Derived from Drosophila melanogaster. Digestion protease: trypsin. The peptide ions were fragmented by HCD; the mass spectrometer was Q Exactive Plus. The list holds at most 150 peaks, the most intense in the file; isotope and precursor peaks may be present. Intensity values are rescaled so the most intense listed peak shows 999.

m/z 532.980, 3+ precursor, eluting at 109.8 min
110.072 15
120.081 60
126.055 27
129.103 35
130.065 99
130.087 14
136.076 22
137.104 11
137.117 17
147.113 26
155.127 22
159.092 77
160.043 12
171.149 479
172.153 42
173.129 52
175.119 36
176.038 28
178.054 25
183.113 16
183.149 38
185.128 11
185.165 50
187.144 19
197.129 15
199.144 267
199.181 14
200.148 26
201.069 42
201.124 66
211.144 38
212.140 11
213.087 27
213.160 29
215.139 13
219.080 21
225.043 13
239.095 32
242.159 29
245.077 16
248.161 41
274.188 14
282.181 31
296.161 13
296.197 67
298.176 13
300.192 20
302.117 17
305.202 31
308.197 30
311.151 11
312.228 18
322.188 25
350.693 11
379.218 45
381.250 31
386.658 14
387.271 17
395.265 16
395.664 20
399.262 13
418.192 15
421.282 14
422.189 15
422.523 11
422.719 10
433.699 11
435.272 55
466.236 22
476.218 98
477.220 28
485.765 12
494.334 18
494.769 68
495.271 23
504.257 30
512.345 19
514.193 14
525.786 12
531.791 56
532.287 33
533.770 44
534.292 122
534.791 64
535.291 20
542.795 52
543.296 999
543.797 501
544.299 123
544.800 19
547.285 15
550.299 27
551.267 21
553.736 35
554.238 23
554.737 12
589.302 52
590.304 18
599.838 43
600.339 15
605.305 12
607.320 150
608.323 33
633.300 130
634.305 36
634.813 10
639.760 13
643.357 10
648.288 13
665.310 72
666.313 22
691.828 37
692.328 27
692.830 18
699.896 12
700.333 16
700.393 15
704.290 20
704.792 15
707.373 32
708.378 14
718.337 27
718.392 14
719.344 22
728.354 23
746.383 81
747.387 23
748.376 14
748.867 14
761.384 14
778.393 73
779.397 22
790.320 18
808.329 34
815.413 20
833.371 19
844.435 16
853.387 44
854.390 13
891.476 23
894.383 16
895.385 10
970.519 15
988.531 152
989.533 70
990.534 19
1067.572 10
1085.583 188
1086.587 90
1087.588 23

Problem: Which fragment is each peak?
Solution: 155.127 (y1 +K[Label:13C(6)15N(2)]); 242.159 (y2 +S); 379.218 (y3 +H); 551.267 (y5 +GD); 665.310 (y6 +N); 778.393 (y7 +I); 891.476 (y8 +I); 988.531 (y9 +P); 494.769 (y9^2); 1085.583 (y10 +P); 543.296 (y10^2); 599.838 (y11^2 +L); 643.357 (y12^2 +S); 699.896 (y13^2 +L); 199.144 (b2 +VV); 312.228 (b3 +L); 399.262 (b4 +S); 512.345 (b5 +L); 137.117 (y1-H2O); 648.288 (y6-NH3); 970.519 (y9-H2O); 485.765 (y9-H2O^2); 1067.572 (y10-H2O); 381.250 (b4-H2O); 494.334 (b5-H2O); 171.149 (a2); 173.129 (LS-CO internal); 183.113 (LS-H2O internal); 183.149 (LP-CO internal); 185.165 (VL-CO internal); 201.124 (LS internal); 211.144 (LP internal); 213.160 (VL internal); 282.181 (VLS-H2O internal); 298.176 (SLP internal); 300.192 (VLS internal); 308.197 (LPP internal); 421.282 (LPPI internal); 110.072 (H immonium); 172.153 (a2 13C); 200.148 (b2 13C); 495.271 (y9^2 13C); 543.797 (y10^2 13C); 544.299 (y10^2 13C2); 544.800 (y10^2 13C3); 600.339 (y11^2 13C); 666.313 (y6 13C); 700.393 (y13^2 13C); 779.397 (y7 13C); 989.533 (y9 13C); 990.534 (y9 13C2); 1086.587 (y10 13C); 1087.588 (y10 13C2)

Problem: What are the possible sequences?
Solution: VVLSLPPIINGDHSK[Label:13C(6)15N(2)] (prob. 99%)

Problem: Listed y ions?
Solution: y1, y2, y3, y5, y6, y7, y8, y9, y10, y11, y12 and y13.